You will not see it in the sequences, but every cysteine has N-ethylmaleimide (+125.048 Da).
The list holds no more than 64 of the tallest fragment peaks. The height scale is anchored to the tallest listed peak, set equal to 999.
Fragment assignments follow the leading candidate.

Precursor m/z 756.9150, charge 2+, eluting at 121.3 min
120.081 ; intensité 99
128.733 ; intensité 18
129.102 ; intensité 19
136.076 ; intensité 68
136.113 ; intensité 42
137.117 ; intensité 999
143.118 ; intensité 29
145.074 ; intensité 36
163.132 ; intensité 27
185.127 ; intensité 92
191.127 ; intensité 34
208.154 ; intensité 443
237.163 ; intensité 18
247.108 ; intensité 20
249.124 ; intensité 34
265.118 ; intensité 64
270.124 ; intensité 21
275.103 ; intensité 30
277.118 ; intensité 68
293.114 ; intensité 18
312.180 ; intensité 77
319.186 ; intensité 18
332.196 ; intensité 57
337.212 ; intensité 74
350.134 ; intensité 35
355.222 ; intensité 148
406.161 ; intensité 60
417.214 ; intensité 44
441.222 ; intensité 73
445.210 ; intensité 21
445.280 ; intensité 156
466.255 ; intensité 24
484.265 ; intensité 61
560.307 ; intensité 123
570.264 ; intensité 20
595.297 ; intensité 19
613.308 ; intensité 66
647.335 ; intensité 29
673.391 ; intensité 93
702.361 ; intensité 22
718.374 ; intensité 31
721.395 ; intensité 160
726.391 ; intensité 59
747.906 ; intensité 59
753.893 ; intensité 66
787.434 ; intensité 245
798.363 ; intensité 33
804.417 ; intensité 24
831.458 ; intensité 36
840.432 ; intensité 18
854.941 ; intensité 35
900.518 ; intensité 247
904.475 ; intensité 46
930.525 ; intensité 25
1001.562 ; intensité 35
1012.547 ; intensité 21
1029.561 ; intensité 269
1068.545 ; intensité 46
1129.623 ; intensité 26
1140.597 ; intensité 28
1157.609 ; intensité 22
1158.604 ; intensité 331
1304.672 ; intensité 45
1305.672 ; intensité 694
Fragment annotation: 185.13 y1 +R[Label:13C(6)15N(4)], 332.20 y2 +F, 445.28 y3 +L, 560.31 y4 +D, 673.39 y5 +L, 787.43 y6 +N, 900.52 y7 +L, 1029.56 y8 +E, 1158.60 y9 +E, 1305.67 y10 +F, 721.40 y11^2 +K[Label:13C(6)15N(2)], 208.15 b2 +AK[Label:13C(6)15N(2)], 355.22 b3 +F, 484.27 b4 +E, 613.31 b5 +E, 726.39 b6 +L, 840.43 b7 +N, 1068.55 b9 +LD, 1140.60 y9-H2O, 191.13 b2-NH3, 337.21 b3-H2O, 466.26 b4-H2O, 595.30 b5-H2O, 747.91 precursor-H2O^2, 249.12 internal-FE-CO, 277.12 internal-FE, 406.16 internal-FEE, 120.08 imm. F
Putative peptide: AK[Label:13C(6)15N(2)]FEELNLDLFR[Label:13C(6)15N(4)] 99%
Share of listed intensity explained: 63% | Cleavages seen: 11 of 11 | From protein: Endoplasmic reticulum chaperone BiP (Hsc70-3, P29844) | Organism: Drosophila melanogaster | Precursor neutral mass: 1511.815 Da | Order not fixed by the main ion series: none

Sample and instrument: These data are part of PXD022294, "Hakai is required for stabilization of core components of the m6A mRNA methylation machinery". Taxonomy: Drosophila melanogaster. The sample: strain: S2R+; material: cells; silac mix: Hakai knockdown (heavy) vs lacZ control knockdown (light), forward. Digestion protease: trypsin. Instrument = Q Exactive Plus; fragmentation = HCD.